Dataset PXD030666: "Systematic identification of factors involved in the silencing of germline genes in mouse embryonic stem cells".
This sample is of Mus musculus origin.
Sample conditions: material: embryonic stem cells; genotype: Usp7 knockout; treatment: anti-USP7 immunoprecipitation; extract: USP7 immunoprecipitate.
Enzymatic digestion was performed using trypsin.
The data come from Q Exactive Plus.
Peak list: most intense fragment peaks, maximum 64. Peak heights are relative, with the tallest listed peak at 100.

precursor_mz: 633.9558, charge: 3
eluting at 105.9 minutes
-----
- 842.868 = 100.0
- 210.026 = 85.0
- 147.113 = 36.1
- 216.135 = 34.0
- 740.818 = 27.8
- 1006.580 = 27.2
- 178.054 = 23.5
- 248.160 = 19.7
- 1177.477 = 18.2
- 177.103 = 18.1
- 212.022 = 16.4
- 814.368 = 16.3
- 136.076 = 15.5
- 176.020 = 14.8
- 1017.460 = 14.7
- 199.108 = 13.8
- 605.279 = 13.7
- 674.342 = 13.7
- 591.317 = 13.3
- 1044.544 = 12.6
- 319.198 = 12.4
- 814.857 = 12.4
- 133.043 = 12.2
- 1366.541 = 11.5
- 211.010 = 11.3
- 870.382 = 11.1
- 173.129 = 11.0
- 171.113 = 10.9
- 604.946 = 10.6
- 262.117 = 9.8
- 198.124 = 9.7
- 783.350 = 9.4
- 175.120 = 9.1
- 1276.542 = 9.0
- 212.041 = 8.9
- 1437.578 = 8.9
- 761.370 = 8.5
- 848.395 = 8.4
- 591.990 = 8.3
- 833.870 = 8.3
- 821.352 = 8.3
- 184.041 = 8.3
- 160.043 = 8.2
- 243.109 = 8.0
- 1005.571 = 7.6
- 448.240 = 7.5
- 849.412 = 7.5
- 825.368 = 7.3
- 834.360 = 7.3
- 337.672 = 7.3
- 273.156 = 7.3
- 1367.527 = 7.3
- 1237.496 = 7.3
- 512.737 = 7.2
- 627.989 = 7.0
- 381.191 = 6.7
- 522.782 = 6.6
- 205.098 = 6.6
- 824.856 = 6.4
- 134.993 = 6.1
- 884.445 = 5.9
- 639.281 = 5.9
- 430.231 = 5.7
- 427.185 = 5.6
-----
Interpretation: unidentified
Neutral mass: 1898.846 Da